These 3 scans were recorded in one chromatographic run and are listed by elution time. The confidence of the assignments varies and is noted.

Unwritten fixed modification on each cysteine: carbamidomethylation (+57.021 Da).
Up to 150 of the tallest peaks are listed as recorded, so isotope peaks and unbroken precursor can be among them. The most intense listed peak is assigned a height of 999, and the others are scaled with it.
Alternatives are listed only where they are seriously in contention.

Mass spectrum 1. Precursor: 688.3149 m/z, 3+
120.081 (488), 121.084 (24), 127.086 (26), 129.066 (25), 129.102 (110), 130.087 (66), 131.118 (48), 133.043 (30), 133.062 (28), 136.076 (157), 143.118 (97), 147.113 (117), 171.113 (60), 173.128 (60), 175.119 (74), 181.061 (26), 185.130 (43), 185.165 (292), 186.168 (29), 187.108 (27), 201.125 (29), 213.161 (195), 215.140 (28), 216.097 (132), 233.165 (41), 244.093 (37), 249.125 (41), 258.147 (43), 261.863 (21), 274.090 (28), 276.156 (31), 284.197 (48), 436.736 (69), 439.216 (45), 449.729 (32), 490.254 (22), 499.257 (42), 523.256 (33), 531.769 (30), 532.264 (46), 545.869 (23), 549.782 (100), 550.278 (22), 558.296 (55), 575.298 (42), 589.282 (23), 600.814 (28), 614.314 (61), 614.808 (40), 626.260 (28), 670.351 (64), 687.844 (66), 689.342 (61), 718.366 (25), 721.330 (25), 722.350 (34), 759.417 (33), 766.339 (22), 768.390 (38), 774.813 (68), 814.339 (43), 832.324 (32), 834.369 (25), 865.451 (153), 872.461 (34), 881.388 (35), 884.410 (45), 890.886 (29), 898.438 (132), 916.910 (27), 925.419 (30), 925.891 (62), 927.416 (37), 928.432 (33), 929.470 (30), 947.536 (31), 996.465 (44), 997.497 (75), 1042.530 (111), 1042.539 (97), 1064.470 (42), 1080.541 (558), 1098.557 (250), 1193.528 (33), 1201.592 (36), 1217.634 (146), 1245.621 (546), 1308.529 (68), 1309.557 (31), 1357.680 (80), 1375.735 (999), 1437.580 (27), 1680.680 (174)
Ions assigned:
- 185.165: a2
- 213.161: b2
- 1680.680: y13
- 136.076: immonium Y
- 147.113: y1
- 129.102: y1-H2O
- 1308.529: y10
- 774.813: y12-NH3²⁺
- 130.087: y1-NH3
- 925.891: y15²⁺
- 284.197: b3
- 439.216: y3
- 258.147: y2-H2O
- 814.339: y6
- 1064.470: y8
- 927.416: y7
- 1193.528: y9
- 832.324: y13-NH3²⁺
- 276.156: y2
- 186.168: a2 M+1
- 1437.580: y11
Interpretation: VLAVN[+0.9840]QEN[+0.9840]EHLMEDYEK
Probability: 0.60
Other contenders: VLAVNQ[+0.9840]EN[+0.9840]EHLMEDYEK (prob. 0.35)

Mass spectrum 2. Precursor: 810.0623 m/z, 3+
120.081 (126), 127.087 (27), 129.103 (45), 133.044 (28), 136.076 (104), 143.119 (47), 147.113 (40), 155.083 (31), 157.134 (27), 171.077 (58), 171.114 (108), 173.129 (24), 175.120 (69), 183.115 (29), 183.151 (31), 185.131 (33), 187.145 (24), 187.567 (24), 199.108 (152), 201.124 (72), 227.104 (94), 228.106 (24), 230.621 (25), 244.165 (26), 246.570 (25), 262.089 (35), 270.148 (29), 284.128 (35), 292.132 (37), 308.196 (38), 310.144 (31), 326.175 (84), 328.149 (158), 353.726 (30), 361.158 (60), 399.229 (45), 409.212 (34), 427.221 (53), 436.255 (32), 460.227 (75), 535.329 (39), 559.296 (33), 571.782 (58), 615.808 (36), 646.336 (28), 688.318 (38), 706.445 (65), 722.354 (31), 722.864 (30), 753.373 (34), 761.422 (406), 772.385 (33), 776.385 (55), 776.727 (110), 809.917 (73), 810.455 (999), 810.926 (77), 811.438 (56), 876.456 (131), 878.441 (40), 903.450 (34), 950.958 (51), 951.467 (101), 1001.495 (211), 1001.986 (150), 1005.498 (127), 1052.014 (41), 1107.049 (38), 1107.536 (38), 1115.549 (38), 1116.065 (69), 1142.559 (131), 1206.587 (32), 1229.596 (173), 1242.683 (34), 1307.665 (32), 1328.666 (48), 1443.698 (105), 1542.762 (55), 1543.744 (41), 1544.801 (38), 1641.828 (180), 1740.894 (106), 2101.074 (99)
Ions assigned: none made
Interpretation: unknown

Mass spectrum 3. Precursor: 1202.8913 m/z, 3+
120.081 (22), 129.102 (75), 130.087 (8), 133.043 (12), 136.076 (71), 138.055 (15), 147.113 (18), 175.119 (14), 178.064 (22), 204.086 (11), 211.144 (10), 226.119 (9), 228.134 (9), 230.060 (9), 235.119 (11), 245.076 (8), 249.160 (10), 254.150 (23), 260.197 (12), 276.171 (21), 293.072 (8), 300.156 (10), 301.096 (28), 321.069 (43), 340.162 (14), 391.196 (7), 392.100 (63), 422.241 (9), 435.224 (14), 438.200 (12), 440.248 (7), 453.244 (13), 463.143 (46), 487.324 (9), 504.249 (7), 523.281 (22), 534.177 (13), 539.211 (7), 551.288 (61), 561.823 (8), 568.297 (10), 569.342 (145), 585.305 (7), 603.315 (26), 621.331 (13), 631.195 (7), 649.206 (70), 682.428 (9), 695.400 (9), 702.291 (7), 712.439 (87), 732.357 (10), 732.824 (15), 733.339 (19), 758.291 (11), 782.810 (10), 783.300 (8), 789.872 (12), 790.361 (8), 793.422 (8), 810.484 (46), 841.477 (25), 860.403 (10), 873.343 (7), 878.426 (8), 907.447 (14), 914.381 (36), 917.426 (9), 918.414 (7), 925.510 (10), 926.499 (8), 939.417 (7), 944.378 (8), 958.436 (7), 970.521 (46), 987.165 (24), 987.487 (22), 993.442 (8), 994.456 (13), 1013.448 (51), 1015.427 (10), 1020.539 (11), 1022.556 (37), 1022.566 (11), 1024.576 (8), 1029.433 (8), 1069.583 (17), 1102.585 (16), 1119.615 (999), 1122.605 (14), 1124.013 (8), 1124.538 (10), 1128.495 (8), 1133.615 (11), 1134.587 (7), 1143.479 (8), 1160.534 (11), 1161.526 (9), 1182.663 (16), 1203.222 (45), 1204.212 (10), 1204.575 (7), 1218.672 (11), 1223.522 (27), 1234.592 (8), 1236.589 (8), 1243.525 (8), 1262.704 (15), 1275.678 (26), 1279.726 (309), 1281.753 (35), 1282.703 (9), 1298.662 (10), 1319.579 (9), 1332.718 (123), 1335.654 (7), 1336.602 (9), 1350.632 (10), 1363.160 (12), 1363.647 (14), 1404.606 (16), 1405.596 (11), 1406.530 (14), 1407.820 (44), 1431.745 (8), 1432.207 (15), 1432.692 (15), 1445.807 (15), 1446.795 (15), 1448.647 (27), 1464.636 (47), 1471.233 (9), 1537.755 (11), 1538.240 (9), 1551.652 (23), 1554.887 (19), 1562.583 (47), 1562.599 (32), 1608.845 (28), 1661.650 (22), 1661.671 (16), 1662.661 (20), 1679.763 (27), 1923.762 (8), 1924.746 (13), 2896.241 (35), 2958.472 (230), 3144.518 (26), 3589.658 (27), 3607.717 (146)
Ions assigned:
- 1279.726: y11
- 2958.472: y24
- 712.439: y6
- 129.102: y1-H2O
- 136.076: immonium Y
- 649.206: b6
- 1562.583: b13
- 463.143: b4
- 970.521: y8
- 1407.820: y12
- 321.069: b2
- 3144.518: y26
- 841.477: y7
- 1661.650: b14
- 120.081: immonium F
- 1662.661: b14 M+1
- 1554.887: y13
- 147.113: y1
- 1069.583: y9
- 1182.663: y10
- 1262.704: y11-NH3
- 340.162: int PQN
- 453.244: int PQNL
- 534.177: b5
- 260.197: y2
- 133.043: a1
- 758.291: int PHECYA
- 568.297: int PLVEE
- 487.324: y4
- 1471.233: y24-NH3²⁺
- 1923.762: b16
- 130.087: y1-NH3
- 293.072: a2
- 391.196: int YAK[+27.9949]
- 539.211: int FDEF
- 631.195: b6-H2O
Interpretation: CCAAADPHECYAK[+27.9949]VFDEFKPLVEEPQNLIK
Probability: 0.80

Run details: The sample is from Homo sapiens. Conditions of this sample: material: laser-microdissected glomeruli (FFPE kidney biopsy). Proteolysis was carried out with trypsin.